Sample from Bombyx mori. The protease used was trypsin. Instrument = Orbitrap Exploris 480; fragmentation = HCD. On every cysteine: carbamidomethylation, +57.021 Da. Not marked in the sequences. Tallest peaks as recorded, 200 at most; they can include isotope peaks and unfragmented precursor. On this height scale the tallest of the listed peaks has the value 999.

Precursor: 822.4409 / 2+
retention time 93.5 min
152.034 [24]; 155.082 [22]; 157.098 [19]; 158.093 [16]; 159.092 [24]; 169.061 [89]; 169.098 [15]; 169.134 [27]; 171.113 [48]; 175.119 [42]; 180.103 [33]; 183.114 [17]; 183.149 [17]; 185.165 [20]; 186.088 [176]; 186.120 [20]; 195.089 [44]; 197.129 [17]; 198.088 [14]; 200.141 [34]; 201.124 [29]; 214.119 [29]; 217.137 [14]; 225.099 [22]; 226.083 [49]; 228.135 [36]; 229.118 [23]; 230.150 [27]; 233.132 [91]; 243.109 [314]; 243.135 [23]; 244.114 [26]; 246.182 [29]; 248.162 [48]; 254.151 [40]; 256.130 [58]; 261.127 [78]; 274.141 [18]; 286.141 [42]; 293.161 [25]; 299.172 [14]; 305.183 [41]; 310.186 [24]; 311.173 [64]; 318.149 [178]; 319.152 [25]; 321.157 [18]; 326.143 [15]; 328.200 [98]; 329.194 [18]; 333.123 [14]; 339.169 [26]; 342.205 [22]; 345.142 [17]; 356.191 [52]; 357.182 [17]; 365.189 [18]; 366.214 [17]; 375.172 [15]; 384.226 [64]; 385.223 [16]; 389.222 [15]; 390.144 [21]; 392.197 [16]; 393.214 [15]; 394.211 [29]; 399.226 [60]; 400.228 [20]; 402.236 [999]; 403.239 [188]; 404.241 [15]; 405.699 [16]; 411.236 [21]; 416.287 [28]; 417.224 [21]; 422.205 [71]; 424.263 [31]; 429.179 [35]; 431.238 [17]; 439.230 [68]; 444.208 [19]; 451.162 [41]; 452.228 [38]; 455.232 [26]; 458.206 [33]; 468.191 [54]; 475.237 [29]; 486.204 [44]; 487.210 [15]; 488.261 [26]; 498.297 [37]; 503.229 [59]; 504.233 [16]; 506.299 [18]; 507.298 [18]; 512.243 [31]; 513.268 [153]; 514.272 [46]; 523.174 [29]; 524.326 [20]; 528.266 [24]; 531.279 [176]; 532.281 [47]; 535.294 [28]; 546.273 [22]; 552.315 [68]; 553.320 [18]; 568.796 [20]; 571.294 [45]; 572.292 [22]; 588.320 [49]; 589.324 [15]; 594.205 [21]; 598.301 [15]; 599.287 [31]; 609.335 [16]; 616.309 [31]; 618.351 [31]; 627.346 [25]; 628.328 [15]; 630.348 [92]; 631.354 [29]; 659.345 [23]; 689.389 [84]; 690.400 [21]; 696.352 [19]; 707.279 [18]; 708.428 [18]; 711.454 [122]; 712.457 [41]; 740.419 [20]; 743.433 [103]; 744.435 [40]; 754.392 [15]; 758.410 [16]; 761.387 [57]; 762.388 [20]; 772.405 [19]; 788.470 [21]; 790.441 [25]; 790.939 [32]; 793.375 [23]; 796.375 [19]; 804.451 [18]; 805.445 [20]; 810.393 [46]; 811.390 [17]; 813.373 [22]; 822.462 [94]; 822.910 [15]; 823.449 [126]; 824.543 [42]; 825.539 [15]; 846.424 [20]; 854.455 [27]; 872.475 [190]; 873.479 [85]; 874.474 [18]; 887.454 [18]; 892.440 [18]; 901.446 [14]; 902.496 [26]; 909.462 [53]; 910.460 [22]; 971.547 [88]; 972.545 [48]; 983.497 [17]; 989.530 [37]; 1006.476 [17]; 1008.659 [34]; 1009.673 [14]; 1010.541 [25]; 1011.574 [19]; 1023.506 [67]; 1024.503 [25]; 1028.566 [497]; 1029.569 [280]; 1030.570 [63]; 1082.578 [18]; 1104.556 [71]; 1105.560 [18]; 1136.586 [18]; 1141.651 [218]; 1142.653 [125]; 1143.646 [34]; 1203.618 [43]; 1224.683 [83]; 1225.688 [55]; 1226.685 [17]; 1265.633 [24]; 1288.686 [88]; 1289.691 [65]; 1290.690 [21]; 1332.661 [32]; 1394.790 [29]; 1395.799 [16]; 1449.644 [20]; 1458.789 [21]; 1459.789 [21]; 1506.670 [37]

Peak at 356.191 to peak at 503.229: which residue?
Here the gap is 147.038, a match for methionine (M) with oxidation with its residue mass of 147.035.

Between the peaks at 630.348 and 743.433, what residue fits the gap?
The difference is 113.085, which corresponds to leucine or isoleucine (L/I), residue mass 113.084.

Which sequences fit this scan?
GQGLM[+15.9949]IGVELVEPGTK (confidence 99%)

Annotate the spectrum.
y(2) = 248.162; y(3) = 305.183; y(4) = 402.236; y(5) = 531.279; y(6) = 630.348; y(7) = 743.433; y(8) = 872.475; y(9) = 971.547; y(10) = 1028.566; y(11) = 1141.651; y(12) = 1288.686; y(14) = 1458.789; b(2) = 186.088; b(3) = 243.109; b(4) = 356.191; b(5) = 503.229; b(6) = 616.309; b(8) = 772.405; b(9) = 901.446; y(2)-18 = 230.150; y(4)-18 = 384.226; y(5)-18 = 513.268; y(12)-64 = 1224.683; y(14)-64 = 1394.790; b(2)-17 = 169.061; b(3)-18 = 225.099; b(3)-17 = 226.083; b(4)-17 = 339.169; b(5)-64 = 439.230; b(5)-17 = 486.204; b(6)-64 = 552.315; b(6)-18 = 598.301; b(6)-17 = 599.287; b(7)-64 = 609.335; b(8)-18 = 754.392; a(2) = 158.093; a(4) = 328.200; a(5) = 475.237; a(6) = 588.320; precursor-64(2+) = 790.441; PG internal = 155.082; GV internal = 157.098; GL internal = 171.113; VE-28 internal = 201.124; VE internal = 229.118; LM[+15.9949]-28 internal = 233.132; EL internal = 243.135; PGT internal = 256.130; LM[+15.9949] internal = 261.127; GVE internal = 286.141; QGL internal = 299.172; GLM[+15.9949] internal = 318.149; VEL internal = 342.205; IGVE internal = 399.226; b(3)+i = 244.114; GLM[+15.9949] internal+i = 319.152; IGVE internal+i = 400.228; y(4)+i = 403.239; y(4)+2i = 404.241; b(5)-17+i = 487.210; b(5)+i = 504.233; y(5)-18+i = 514.272; y(5)+i = 532.281; b(6)-64+i = 553.320; a(6)+i = 589.324; y(6)+i = 631.354; y(7)+i = 744.435; precursor-64(2+)+i = 790.939; y(8)+i = 873.479; y(9)+i = 972.545; y(10)+i = 1029.569; y(10)+2i = 1030.570; y(11)+i = 1142.653; y(12)-64+i = 1225.688; y(12)-64+2i = 1226.685; y(12)+i = 1289.691; y(12)+2i = 1290.690; y(14)-64+i = 1395.799; y(14)+i = 1459.789
Probable second peptide in the scan: LNHSPFNVNIEVDSNVASDAVVK [z=3] - b(2) = 228.135; y(2) = 246.182; y(4) = 416.287; b(4) = 452.228; y(6) = 618.351; y(7) = 689.389; b(6) = 696.352; b(7) = 810.393; y(9) = 902.496; b(8) = 909.462; y(10) = 989.530; b(9) = 1023.506; y(11) = 1104.556; b(10) = 1136.586; y(12) = 1203.618; b(11) = 1265.633; y(13) = 1332.661